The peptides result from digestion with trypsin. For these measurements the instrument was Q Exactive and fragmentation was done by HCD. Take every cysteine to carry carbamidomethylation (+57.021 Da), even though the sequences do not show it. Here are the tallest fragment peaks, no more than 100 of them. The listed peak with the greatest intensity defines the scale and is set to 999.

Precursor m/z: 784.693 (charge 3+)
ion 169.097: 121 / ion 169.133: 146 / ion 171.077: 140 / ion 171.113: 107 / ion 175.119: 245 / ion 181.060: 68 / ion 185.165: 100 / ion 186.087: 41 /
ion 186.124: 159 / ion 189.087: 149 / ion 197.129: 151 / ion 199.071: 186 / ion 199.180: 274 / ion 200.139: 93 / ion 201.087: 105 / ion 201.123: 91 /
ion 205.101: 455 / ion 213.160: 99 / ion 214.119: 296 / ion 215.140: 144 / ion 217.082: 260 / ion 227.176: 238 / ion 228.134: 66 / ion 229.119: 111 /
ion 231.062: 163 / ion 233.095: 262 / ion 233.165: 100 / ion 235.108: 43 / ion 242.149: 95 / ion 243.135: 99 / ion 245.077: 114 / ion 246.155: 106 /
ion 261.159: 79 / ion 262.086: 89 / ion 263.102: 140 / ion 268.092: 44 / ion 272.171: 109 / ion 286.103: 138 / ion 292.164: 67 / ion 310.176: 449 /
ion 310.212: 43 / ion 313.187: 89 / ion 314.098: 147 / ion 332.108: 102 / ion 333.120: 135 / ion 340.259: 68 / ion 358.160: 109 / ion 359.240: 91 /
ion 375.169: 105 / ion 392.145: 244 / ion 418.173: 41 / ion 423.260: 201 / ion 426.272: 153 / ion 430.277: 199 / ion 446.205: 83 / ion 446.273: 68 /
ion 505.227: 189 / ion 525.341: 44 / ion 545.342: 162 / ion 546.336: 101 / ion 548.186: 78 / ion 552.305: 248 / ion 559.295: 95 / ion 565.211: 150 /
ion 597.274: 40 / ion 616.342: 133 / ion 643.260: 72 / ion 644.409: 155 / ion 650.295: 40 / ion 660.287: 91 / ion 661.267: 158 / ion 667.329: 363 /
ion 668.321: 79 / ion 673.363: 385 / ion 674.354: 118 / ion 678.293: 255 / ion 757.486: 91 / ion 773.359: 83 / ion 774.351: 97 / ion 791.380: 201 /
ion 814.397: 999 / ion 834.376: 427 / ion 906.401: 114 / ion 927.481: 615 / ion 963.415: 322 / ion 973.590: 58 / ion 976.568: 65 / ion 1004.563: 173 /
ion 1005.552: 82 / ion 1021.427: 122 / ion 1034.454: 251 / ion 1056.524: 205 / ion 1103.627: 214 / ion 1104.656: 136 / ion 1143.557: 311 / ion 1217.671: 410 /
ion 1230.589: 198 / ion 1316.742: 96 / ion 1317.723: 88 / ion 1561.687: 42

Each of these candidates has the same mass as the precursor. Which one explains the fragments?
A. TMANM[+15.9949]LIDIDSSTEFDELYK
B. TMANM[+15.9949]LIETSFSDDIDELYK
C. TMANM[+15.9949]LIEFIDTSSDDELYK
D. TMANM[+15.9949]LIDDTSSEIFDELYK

The answer is D. b and y ions with a match: 12 for A, 10 for B, 10 for C and 17 for D.

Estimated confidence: near certain
Labelled peaks: 205.101 (a2); 233.095 (b2); 292.164 (y2-H2O); 310.176 (y2); 314.098 (int DDT-H2O); 332.108 (int DDT); 333.120 (int ANM[+15.9949]); 358.160 (int DEL); 375.169 (int NM[+15.9949]L); 392.145 (int FDE); 418.173 (b4); 423.260 (y3); 446.205 (int ANM[+15.9949]L); 505.227 (int EIFD); 548.186 (b5-NH3); 552.305 (y4); 565.211 (b5); 650.295 (y5-NH3); 660.287 (b6-H2O); 661.267 (b6-NH3); 667.329 (y5); 678.293 (b6); 773.359 (b7-H2O); 774.351 (b7-NH3); 791.380 (b7); 814.397 (y6); 906.401 (b8); 927.481 (y7); 1021.427 (b9); 1056.524 (y8); 1143.557 (y9); 1230.589 (y10); 1561.687 (y13)